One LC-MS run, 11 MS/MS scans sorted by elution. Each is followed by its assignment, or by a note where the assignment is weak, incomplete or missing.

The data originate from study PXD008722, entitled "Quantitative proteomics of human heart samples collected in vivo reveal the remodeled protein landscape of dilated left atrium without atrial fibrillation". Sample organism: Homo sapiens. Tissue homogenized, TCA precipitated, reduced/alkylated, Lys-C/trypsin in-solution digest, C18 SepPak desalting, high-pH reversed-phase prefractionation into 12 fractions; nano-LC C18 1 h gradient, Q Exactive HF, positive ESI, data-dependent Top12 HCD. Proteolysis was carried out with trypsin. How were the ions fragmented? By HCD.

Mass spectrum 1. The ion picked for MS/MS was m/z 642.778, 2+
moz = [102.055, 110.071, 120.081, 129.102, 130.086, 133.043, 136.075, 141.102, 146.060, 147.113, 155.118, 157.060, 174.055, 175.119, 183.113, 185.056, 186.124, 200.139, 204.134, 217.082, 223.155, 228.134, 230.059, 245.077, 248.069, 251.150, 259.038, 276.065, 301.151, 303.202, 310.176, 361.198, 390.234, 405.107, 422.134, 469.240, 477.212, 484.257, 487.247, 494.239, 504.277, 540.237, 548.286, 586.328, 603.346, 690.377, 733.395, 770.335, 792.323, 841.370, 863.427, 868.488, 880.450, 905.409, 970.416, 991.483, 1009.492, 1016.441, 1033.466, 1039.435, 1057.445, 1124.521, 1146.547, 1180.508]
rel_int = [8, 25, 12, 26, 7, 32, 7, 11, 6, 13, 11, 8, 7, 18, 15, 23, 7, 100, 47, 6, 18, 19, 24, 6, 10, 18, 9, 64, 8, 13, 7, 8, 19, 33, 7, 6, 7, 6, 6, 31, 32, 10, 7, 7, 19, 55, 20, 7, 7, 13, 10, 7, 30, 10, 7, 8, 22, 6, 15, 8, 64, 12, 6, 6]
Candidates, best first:
1. C(+57.02)DEW(+3.99)SVNSVGK, probability 90%
Molecular formula: C52H81N15O21S
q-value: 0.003
Organism: Homo sapiens
Observed mass: 1283.541 Da
Peak annotations:
ion	m/z
b2	276.065
y7	690.377
y2	204.134
b3	405.107
a1	133.043
y5	504.277
y8	880.450
y1-H2O	129.102
y9	1009.492
y6	603.346
y4	390.234
y1	147.113
y3	303.202
y10	1124.521
a2	248.069
y8-NH3	863.427
E immonium	102.055
y9-H2O	991.483
SVN internal	301.151
y1-NH3	130.086
y2-H2O	186.124
DE internal	245.077
DE-CO internal	217.082
y5-NH3	487.247

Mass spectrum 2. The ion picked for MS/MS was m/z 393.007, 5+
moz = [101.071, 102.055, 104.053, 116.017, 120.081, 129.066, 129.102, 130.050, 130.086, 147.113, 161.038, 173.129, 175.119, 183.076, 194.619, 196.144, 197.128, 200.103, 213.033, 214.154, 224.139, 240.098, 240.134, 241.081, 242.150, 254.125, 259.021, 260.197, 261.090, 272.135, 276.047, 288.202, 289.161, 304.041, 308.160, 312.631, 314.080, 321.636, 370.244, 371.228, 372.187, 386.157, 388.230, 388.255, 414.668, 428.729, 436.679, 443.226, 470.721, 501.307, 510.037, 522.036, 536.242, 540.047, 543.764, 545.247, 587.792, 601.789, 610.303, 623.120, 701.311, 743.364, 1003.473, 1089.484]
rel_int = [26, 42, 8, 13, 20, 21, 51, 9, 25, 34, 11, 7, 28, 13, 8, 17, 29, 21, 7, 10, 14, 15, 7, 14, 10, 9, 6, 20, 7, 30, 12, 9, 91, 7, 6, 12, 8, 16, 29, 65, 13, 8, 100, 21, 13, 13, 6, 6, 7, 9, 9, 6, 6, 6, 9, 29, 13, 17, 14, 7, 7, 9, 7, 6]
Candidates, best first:
1. AQKDEEKMEIQEIQLK selected as M+1, probability 99%
Molecular formula: C83H142N22O30S
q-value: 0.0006
Organism: Homo sapiens
Observed mass: 1959.999 Da (M+1 peak)
Peak annotations:
ion	m/z
y3-NH3	371.228
y1-H2O	129.102
E immonium	102.055
y1	147.113
b9²⁺	545.247
y3-H2O	370.244
Q immonium	101.071
y1-NH3	130.086
y3	388.255
b2	200.103
y2	260.197
b10²⁺	601.789
b2-NH3	183.076
QKD internal	372.187
M immonium	104.053
b6	701.311
b9-H2O²⁺	536.242
b9	1089.484
b4	443.226

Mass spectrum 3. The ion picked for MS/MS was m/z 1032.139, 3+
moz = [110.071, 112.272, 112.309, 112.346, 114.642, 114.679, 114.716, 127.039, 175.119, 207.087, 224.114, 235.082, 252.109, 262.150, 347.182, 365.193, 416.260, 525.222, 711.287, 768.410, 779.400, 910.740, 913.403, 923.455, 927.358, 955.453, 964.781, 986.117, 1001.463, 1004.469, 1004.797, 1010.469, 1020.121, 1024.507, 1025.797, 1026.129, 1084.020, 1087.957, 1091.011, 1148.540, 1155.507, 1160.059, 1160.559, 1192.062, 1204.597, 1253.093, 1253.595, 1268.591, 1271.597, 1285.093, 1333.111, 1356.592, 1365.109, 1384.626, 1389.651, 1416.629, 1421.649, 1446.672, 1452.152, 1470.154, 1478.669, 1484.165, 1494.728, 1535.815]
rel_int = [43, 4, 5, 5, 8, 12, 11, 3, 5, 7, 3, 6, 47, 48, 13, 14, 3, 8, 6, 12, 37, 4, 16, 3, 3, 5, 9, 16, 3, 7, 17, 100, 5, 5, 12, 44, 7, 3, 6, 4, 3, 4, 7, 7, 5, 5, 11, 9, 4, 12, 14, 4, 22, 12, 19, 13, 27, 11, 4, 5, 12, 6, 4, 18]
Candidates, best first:
1. HNLC(+57.02)GESEKEQIREDILENQFM(+15.99)DSR selected as M+1, probability 99%
Molecular formula: C126H201N39O48S2
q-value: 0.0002
Organism: Homo sapiens
Observed mass: 3093.395 Da (M+1 peak)
Peak annotations:
ion	m/z
parent-CH4SO³⁺	1010.469
y2	262.150
b2	252.109
parent-NH3³⁺	1026.129
H immonium	110.071
y23²⁺	1421.649
y22²⁺	1365.109
y23-CH4SO²⁺	1389.651
b15²⁺	913.403
y24³⁺	986.117
y22-CH4SO²⁺	1333.111
b3	365.193
b3-H2O	347.182
b23²⁺	1416.629
y21²⁺	1285.093
y24²⁺	1478.669
parent-H2O³⁺	1025.797
y24-CH4SO²⁺	1446.672
y21-CH4SO²⁺ isotope	1253.595
y10	1268.591
b4	525.222
y17²⁺	1084.020
y19²⁺	1192.062
y19-CH4SO²⁺ isotope	1160.559
b6	711.287
b2-NH3	235.082
b18²⁺	1091.011
y10-CH4SO	1204.597
y21-CH4SO²⁺	1253.093
y1	175.119
y15²⁺	955.453
y24-NH3²⁺	1470.154
y19-CH4SO²⁺	1160.059
y22-NH3²⁺	1356.592
y18²⁺	1148.540
a2	224.114
b8	927.358
y15-CH4SO²⁺	923.455
y9	1155.507

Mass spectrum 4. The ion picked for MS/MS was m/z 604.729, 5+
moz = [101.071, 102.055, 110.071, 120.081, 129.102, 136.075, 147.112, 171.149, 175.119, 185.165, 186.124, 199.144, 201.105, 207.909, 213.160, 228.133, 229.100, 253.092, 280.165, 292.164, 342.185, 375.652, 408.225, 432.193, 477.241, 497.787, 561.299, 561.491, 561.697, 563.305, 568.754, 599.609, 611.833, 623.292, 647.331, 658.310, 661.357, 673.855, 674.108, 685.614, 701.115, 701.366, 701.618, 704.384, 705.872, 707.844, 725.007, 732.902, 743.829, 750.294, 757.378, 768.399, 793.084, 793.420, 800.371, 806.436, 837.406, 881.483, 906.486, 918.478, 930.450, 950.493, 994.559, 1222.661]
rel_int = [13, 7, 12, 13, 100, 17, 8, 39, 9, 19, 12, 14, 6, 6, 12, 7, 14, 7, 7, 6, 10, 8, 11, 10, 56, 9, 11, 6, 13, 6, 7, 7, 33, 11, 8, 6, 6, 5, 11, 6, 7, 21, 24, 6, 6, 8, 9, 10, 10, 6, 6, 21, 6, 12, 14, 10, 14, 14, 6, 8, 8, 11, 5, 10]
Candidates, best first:
1. VVQGKEPAHLM(+15.99)SLFGGKPMIIYKGGTSR selected as M+2, probability 90%
2. VVQGKEP(+15.99)AHLMSLFGGKPMIIYKGGTSR selected as M+2, probability 5%
Localization is not certain.
Molecular formula: C135H221N37O37S2
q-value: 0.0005
Organism: Homo sapiens
Observed mass: 3018.609 Da (M+2 peak)
Peak annotations (best match):
ion	m/z
y5	477.241
a2	171.149
y11²⁺	611.833
y7	768.399
Y immonium	136.075
y8	881.483
b2	199.144
Q immonium	101.071
F immonium	120.081
H immonium	110.071
y22³⁺ isotope	793.420
y11³⁺	408.225
y11	1222.661
y15²⁺	806.436
PMI internal	342.185
y14²⁺	732.902
y1	175.119
y9²⁺	497.787
b12²⁺	647.331
E immonium	102.055
y22³⁺	793.084
y17²⁺	906.486
y10²⁺	563.305
y13²⁺	704.384
y9	994.559

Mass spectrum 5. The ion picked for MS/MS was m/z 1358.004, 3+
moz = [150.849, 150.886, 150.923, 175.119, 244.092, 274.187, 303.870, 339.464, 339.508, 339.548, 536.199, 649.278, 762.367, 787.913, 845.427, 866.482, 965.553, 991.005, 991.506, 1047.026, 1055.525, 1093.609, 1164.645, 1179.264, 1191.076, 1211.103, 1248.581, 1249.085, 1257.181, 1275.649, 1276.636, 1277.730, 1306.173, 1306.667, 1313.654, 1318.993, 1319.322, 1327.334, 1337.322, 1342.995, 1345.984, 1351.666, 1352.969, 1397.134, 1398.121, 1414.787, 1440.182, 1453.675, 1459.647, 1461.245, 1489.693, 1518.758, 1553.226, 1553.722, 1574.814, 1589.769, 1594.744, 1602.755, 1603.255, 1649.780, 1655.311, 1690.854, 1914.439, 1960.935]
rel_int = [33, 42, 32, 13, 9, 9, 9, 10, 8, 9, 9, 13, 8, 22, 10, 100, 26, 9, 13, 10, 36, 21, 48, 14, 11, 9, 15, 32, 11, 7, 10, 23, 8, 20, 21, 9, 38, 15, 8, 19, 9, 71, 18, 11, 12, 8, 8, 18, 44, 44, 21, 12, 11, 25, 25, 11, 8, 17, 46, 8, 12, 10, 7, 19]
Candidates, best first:
1. DQYELLC(+57.02)LDNTRKPVDEYKDC(+57.02)HLAQVPSHTVVAR selected as M+2, probability 90%
Molecular formula: C175H277N51O57S2
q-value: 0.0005
Organism: Homo sapiens
Observed mass: 4070.990 Da (M+2 peak)
Peak annotations:
ion	m/z
y8	866.482
parent-NH3³⁺	1351.666
y11	1164.645
b26²⁺ isotope	1603.255
y33³⁺ isotope	1319.322
y18²⁺	1055.525
b20²⁺ isotope	1249.085
y9	965.553
y14	1574.814
b25²⁺ isotope	1553.722
y12	1277.730
y14²⁺	787.913
y10	1093.609
b16	1960.935
b23²⁺	1453.675
b26²⁺	1602.755
b20²⁺	1248.581
y17²⁺ isotope	991.506
b5	649.278
y1	175.119
b22²⁺	1397.134
b19²⁺	1191.076
b25²⁺	1553.226
y15²⁺	845.427
y33³⁺	1318.993
y21²⁺	1211.103
y17²⁺	991.005
b4	536.199
b2	244.092
y13	1414.787
b6	762.367
b13	1649.780

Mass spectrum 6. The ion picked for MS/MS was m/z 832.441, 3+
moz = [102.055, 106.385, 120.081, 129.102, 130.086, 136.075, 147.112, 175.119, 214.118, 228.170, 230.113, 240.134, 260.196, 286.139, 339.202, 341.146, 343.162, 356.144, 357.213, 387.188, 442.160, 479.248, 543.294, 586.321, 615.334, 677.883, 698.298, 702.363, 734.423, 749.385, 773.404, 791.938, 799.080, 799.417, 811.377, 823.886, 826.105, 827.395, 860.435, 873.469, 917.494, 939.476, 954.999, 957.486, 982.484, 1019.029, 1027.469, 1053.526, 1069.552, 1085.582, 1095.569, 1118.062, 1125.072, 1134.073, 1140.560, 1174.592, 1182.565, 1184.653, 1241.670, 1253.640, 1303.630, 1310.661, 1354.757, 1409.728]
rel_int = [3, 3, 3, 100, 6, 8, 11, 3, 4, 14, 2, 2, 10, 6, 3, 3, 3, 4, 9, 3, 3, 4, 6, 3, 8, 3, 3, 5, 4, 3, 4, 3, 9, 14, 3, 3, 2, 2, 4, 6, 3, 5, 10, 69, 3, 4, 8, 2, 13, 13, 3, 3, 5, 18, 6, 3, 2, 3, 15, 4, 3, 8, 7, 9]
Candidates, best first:
1. VKETQYYDILGVKPSASPEEIK selected as M+1, probability 99%
Molecular formula: C113H180N26O37
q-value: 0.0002
Organism: Homo sapiens
Observed mass: 2494.301 Da (M+1 peak)
Peak annotations:
ion	m/z
y1-H2O	129.102
y9	957.486
y20²⁺	1134.073
y12	1241.670
y21³⁺ isotope	799.417
b2	228.170
y19²⁺	1069.552
y10	1085.582
y1	147.112
y2	260.196
y17²⁺	954.999
b3	357.213
b12	1409.728
y21³⁺	799.080
y5	615.334
b8	1027.469
b11	1310.661
Y immonium	136.075
y13	1354.757
b9	1140.560
y10²⁺	543.294
y16²⁺	873.469
y1-NH3	130.086
y9-H2O	939.476
y6	702.363
y20-H2O²⁺	1125.072
PEE internal	356.144
y8	860.435
y18²⁺	1019.029
y14²⁺	734.423
y9²⁺	479.248
y7	773.404
b10	1253.640
b20²⁺	1118.062
b21²⁺	1174.592
b3-H2O	339.202
b5	586.321
YYD internal	442.160
b6	749.385
y11	1184.653
E immonium	102.055
PSAS internal	343.162
y13²⁺	677.883
y15²⁺	791.938
parent-H2O³⁺	826.105
TQ internal	230.113

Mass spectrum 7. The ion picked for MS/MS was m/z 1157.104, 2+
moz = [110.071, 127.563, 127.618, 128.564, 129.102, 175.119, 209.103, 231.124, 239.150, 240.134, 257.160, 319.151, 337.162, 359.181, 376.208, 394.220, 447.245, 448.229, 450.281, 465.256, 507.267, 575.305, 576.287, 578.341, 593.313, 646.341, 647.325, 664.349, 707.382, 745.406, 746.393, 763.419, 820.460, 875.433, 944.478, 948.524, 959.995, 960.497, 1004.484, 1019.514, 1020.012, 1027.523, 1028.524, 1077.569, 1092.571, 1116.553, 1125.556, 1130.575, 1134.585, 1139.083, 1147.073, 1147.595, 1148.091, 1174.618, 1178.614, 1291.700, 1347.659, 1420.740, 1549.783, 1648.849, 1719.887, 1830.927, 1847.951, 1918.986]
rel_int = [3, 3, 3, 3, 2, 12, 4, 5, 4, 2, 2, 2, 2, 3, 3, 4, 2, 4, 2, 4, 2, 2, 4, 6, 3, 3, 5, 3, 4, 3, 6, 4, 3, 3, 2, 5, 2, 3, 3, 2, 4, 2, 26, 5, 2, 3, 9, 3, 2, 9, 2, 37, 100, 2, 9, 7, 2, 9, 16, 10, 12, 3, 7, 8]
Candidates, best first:
1. QKHAQAVEELTEQLEQFKR selected as M+1, probability 99%
Molecular formula: C100H162N30O33
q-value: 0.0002
Organism: Homo sapiens
Observed mass: 2312.193 Da (M+1 peak)
Peak annotations:
ion	m/z
parent-NH3²⁺	1148.091
parent-H2O²⁺	1147.595
y17²⁺	1028.524
y12	1549.783
y14	1719.887
y1	175.119
y13	1648.849
y9	1178.614
y11	1420.740
y16	1918.986
y15	1847.951
y10	1291.700
b7-NH3	746.393
y4	578.341
y8	1077.569
b6-NH3	647.325
y7	948.524
b5-NH3	576.287
y17-NH3²⁺	1020.012
b4-NH3	448.229
b2-H2O	239.150
b4	465.256
y5	707.382
b3	394.220
HA internal	209.103
b7	763.419
b3-H2O	376.208
b7-H2O	745.406
y6	820.460
b6	664.349
y16²⁺ isotope	960.497
b9-NH3	1004.484
b8-NH3	875.433
b5	593.313
y15-NH3	1830.927
H immonium	110.071
y17-H2O²⁺	1019.514
b5-H2O	575.305
y18²⁺	1092.571
b2-NH3	240.134
y3	450.281
b10	1134.585
HAQ internal	337.162
b2	257.160
b4-H2O	447.245
y16²⁺	959.995
b12-NH3	1347.659

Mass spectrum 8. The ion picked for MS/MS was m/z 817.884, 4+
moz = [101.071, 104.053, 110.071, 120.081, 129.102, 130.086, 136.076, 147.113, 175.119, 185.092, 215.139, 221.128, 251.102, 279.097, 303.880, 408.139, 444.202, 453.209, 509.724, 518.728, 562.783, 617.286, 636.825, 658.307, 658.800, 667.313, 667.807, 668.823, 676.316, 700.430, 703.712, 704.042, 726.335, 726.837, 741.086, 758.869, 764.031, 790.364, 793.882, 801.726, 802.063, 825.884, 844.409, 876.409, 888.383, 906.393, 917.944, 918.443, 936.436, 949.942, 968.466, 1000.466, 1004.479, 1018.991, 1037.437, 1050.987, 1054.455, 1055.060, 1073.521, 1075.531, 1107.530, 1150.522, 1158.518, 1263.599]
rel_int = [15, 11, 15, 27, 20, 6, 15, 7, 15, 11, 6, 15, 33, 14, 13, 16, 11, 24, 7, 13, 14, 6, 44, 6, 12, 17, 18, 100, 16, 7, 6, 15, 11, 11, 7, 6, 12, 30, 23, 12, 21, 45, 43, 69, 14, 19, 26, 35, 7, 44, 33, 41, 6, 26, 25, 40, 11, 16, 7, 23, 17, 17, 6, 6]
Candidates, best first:
1. QEEGLHAGTMLTTFTAQDPDRYM(+15.99)QQNIR selected as M+1, probability 90%
Molecular formula: C137H215N41O48S2
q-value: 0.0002
Organism: Homo sapiens
Observed mass: 3267.507 Da (M+1 peak)
Peak annotations:
ion	m/z
y10²⁺	668.823
y14²⁺	876.409
y13²⁺	825.884
y15²⁺	949.942
y10-CH4SO²⁺	636.825
y14-CH4SO²⁺	844.409
y16²⁺	1000.466
y17²⁺	1050.987
y15-CH4SO²⁺ isotope	918.443
y7	968.466
y12²⁺	790.364
F immonium	120.081
y17-CH4SO²⁺	1018.991
y15-CH4SO²⁺	917.944
b10-NH3	1037.437
b9-H2O²⁺	453.209
y18-CH4SO²⁺	1075.531
y13-CH4SO²⁺	793.882
b9-NH3	906.393
y16³⁺	667.313
y18²⁺	1107.530
b21²⁺	1150.522
H immonium	110.071
y1	175.119
Y immonium	136.076
a1	101.071
y8²⁺	562.783
b10-H2O²⁺	518.728
M immonium	104.053
y11²⁺ isotope	726.837
b10	1054.455
y11²⁺	726.335
LT internal	215.139

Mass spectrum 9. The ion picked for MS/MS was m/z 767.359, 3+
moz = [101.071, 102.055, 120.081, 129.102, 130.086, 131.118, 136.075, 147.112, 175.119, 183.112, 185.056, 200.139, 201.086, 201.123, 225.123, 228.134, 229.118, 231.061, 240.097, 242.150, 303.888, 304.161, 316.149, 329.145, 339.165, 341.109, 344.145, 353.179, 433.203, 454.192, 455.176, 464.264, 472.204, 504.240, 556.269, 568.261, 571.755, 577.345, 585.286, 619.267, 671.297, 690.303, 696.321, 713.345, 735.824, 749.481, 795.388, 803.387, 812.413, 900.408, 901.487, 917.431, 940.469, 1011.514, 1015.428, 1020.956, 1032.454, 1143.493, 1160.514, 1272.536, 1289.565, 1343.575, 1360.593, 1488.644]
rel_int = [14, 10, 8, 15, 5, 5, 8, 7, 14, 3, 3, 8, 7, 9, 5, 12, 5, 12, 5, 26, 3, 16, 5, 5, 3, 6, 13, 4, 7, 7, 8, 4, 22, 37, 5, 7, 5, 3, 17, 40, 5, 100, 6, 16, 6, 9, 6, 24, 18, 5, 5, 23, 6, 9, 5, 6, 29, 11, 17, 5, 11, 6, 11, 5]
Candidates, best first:
1. N(+0.98)DLQLQVQAEQDNLADAEER, probability 90%
Molecular formula: C93H150N28O40
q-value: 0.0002
Organism: Homo sapiens
Observed mass: 2299.055 Da
Peak annotations:
ion	m/z
y6	690.303
y5	619.267
y4	504.240
y9	1032.454
LQ internal	242.150
y7	803.387
y8	917.431
b4	472.204
b7	812.413
y10	1160.514
b5	585.286
b6	713.345
y2	304.161
y1	175.119
Q immonium	101.071
b3	344.145
QV internal	228.134
b2	231.061
y11	1289.565
y12	1360.593
y10-NH3	1143.493
E immonium	102.055
b9	1011.514
DL-CO internal	201.123
b4-NH3	455.176
QV-CO internal	200.139
AE internal	201.086
y3	433.203
b5-NH3	568.261
b4-H2O	454.192
b6-NH3	696.321
y12-NH3	1343.575
b7-NH3	795.388
y13-H2O²⁺	735.824
b8	940.469
y11-NH3	1272.536
y8-NH3	900.408
DL internal	229.118
a3	316.149
y10-H2O²⁺	571.755
y13	1488.644
y9-NH3	1015.428
QAE internal	329.145

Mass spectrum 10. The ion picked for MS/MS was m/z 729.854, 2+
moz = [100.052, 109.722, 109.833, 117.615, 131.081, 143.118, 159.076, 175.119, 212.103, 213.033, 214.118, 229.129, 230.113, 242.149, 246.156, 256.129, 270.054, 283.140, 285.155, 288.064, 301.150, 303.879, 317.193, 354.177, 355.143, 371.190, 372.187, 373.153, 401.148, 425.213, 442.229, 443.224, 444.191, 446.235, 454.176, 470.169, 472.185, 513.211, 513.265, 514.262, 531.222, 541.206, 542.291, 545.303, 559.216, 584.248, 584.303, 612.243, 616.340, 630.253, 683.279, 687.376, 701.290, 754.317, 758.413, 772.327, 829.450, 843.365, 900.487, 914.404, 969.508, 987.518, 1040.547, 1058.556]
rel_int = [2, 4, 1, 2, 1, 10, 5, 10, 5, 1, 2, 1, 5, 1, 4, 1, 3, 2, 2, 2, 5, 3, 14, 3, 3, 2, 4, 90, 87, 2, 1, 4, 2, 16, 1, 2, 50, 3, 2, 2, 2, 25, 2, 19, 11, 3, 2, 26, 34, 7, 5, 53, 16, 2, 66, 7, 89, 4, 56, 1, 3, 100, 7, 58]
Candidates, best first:
1. C(+39.99)SGIASAAAAAVEAAR, probability 75%
2. none of these, probability 25%
Observed mass: 1457.693 Da
Peak annotations:
ion	m/z
y11	987.518
a4	373.153
y9	829.450
b4	401.148
y8	758.413
y12	1058.556
y10	900.487
y7	687.376
b5	472.185
y6	616.340
b7-H2O	612.243
b6-H2O	541.206
y5	545.303
b8	701.290
y4	446.235
y3	317.193
b6	559.216
y1	175.119
b9	772.327
y12-H2O	1040.547
b7	630.253
ASA-H2O internal	212.103
ASA internal	230.113
ASAA internal	301.150
AS internal	159.076
b8-H2O	683.279
y2	246.156
b10	843.365
b3-H2O	270.054
y11-H2O	969.508
a6	531.222
a5	444.191
b3	288.064
AAAA internal	285.155
b9-H2O	754.317
AAVE internal	371.190
AAA internal	214.118
b2-H2O	213.033
y2-NH3	229.129
GIA internal	242.149
b11	914.404
AS-CO internal	131.081
b5-H2O	454.176

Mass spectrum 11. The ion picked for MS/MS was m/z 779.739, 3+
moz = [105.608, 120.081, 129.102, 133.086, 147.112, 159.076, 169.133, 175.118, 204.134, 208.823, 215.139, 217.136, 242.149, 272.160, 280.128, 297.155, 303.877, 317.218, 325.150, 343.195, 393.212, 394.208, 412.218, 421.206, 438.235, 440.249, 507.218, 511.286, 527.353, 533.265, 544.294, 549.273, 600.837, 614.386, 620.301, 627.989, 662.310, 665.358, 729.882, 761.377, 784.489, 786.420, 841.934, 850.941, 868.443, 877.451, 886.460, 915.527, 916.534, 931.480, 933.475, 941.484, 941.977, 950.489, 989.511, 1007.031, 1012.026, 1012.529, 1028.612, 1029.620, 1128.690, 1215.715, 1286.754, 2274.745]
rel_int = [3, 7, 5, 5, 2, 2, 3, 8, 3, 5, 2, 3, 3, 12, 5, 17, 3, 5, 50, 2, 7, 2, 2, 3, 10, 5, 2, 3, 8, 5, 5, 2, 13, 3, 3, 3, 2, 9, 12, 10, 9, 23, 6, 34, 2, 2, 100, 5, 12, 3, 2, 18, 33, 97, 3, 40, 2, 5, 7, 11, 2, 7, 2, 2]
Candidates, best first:
1. N(-17.03)NLLQAELEELRAVVEQTER, probability 35%
2. NN(-17.03)LLQAELEELRAVVEQTER, probability 35%
3. none of these, probability 30%
Localization is not certain.
Observed mass: 2336.195 Da
Peak annotations (best match):
ion	m/z
y15²⁺	886.460
y16²⁺	950.489
b3	325.150
y17²⁺	1007.031
y14²⁺	850.941
y16-NH3²⁺	941.977
y13²⁺	786.420
y16-H2O²⁺	941.484
a3	297.155
y10²⁺	600.837
y12²⁺	729.882
b4	438.235
y6	761.377
y11²⁺	665.358
y1	175.118
y14-H2O²⁺	841.934
y4	533.265
y9²⁺	544.294
y8	931.480
b4-NH3	421.206
b6-NH3	620.301
LQ internal	242.149
y5	662.310
y15-H2O²⁺	877.451